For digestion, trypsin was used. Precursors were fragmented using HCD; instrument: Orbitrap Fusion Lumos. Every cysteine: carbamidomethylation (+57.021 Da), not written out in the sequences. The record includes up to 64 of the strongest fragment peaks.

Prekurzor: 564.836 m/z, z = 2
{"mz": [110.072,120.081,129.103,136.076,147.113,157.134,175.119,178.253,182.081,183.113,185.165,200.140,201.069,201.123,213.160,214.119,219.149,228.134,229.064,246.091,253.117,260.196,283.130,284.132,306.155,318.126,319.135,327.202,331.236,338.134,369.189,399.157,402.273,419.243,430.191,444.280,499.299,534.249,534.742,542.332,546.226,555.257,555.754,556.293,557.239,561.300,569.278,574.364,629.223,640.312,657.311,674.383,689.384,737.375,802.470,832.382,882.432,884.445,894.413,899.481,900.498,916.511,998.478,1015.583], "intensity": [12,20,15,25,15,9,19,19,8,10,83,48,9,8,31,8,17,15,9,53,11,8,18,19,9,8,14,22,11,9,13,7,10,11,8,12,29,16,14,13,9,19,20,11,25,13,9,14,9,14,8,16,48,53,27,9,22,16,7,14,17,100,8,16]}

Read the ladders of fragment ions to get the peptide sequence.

In neutral form, the 2+ precursor at m/z 564.836 has a mass of 1127.657 Da.

Start at 19.018 (water plus a proton) and follow the y series from the C-terminus:
y1 147.113: +128.095 = K
y2 260.196: +113.083 = L/I
y3 331.236: +71.040 = A
y4 402.273: +71.037 = A
y6 574.364: +172.091 = possibly A + T
y7 689.384: +115.020 = D
y8 802.470: +113.086 = L/I
y9 916.511: +114.041 = N
y10 1015.583: +99.072 = V
Subtracting the last y ion from MH+: 113.08 = L/I

b-ion ladder, read starting at the N-terminus, from a single proton (1.007):
b2 213.160: +212.153 = possibly L/I + V
b3 327.202: +114.042 = N

These singly charged ions give only part of the sequence: LVNLD{172.091}AALK. Each L may be isoleucine.

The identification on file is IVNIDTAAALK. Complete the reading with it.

TA accounts for the 172.091 gap (calc. 172.085).
Peptide mass: 1127.655 Da (calculated).

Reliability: 99%
Marked peaks: y1-H2O (129.10); y1 (147.11); a2 (185.17); b2 (213.16); internal AAA (214.12); y2 (260.20); b3 (327.20); y3 (331.24); y4 (402.27); y6 (574.36); y7 (689.38); y8 (802.47); y9-NH3 (899.48); y9 (916.51); y10 (1015.58)